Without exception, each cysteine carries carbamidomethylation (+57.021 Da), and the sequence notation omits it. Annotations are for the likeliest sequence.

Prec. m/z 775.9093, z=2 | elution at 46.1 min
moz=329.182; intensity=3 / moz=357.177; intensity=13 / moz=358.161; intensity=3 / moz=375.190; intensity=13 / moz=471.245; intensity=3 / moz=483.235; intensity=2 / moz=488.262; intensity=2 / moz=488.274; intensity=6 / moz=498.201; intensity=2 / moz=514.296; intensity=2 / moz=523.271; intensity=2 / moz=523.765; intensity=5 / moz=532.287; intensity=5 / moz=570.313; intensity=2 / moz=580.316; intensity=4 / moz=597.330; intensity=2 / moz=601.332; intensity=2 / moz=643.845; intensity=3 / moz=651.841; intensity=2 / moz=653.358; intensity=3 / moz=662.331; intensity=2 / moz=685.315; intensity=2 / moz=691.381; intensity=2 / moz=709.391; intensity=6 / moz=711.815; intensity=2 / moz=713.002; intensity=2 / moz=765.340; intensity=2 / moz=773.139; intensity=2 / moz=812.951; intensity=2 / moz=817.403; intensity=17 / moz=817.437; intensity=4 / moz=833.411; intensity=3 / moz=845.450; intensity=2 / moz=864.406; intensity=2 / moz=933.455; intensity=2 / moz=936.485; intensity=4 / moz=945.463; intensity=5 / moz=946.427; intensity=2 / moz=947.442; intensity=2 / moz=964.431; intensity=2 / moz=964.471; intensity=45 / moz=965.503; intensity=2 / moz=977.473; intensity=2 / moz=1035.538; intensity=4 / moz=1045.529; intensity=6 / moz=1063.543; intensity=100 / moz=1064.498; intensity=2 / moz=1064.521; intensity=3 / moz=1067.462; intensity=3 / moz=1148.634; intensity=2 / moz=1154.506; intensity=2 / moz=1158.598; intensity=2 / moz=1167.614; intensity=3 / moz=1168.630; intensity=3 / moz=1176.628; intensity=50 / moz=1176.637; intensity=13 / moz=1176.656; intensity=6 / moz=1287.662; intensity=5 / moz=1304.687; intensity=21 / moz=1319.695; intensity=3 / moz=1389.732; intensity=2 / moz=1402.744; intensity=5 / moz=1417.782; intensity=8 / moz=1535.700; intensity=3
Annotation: {"y3 +QLD": 375.190, "y4 +I": 488.274, "b5": 514.296, "b6 +S": 601.332, "b8 +TD": 817.403, "b9 +F": 964.471, "b10 +V": 1063.543, "b11 +I": 1176.628, "b12 +Q": 1304.687, "b13 +L": 1417.782, "b13^2": 709.391, "y3-H2O": 357.177, "y3-NH3": 358.161, "y4-NH3": 471.245, "y5-NH3": 570.313, "y8-NH3": 933.455, "b9-NH3": 947.442, "b10-H2O": 1045.529, "b10-H2O^2": 523.271, "b10-NH3^2": 523.765, "b11-H2O": 1158.598, "b12-NH3": 1287.662, "b12-H2O^2": 643.845, "a9": 936.485, "a11": 1148.634}
Interpretation: KAVNTSTDFVIQLD (99%)
Mods: none; Error: +3.4 ppm; Cleavages seen: 8 of 13; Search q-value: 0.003; Measured neutral mass: 1549.804 Da; Residues whose order the peaks leave open: K1-T5, T7-D8

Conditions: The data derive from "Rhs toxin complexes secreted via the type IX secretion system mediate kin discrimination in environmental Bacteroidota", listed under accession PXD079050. Sample origin: Chryseobacterium nematophagum. Protease used: trypsin. MS/MS acquired on timsTOF HT.